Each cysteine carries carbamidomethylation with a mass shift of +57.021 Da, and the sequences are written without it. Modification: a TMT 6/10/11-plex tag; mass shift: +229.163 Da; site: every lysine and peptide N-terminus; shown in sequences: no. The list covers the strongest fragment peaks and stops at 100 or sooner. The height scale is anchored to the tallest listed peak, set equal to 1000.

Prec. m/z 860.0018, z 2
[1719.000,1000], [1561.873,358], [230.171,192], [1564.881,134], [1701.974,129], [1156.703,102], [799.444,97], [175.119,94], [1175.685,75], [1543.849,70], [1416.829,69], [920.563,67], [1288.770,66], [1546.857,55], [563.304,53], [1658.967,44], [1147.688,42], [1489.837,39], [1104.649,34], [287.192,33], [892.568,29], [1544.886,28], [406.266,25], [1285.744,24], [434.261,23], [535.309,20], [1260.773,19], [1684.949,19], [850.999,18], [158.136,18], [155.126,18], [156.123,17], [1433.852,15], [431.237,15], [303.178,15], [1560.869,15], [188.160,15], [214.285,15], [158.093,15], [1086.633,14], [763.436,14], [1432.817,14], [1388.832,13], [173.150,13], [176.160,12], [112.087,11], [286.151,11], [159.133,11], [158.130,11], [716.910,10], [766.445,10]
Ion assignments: 112.087 imm(R-NH3) | 158.093 y_1-NH3 | 175.119 y_1 | 230.171 tag ion | 286.151 y_2-NH3 | 287.192 b_1 | 303.178 y_2 | 406.266 a_2 | 431.237 y_3 | 434.261 b_2 | 535.309 a_3 | 563.304 b_3 | 716.910 y_10++ | 799.444 y_7 | 850.999 parent-H2O++ | 892.568 a_4 | 920.563 b_4 | 1086.633 b_6-H2O | 1104.649 b_6 | 1147.688 a_7 | 1156.703 y_8 | 1175.685 b_7 | 1260.773 a_8 | 1285.744 y_9 | 1288.770 b_8 | 1388.832 a_9 | 1416.829 b_9 | 1432.817 y_10 | 1544.886 b_10 | 1719.000 parent
Proposed peptides:
  GFEKPSAIQQR: 0.99
PTMs: only the fixed ones; Chemical formula: C71[13C]8H129N19[15N]2O21; Precursor mass error: +0.6 ppm; Share of listed intensity explained: 68%; Backbone bonds with an ion: 9 of 10; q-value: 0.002; Precursor neutral mass: 1717.989 Da; Residues the ladder does not order: P5-S6

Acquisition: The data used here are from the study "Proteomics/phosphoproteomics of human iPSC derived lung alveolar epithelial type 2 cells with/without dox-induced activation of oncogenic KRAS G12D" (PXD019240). Sample origin: Homo sapiens. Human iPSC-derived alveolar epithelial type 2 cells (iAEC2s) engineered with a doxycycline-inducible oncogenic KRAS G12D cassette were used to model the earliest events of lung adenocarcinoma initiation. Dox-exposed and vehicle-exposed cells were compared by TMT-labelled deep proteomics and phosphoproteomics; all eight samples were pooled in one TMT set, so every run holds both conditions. Sample details: strain: iPSC line with NKX2-1 GFP and SFTPC tdTomato reporters; material: iPSC-derived alveolar epithelial type 2 cells; genotype: doxycycline-inducible KRAS G12D in AAVS1; extract: whole proteome; tmt mix: doxycycline vs vehicle. Digestion of the proteins employed trypsin. The data come from Q Exactive HF-X. These are deconvoluted peaks, so an ion of higher charge, the precursor included, can appear at its 1+ m/z.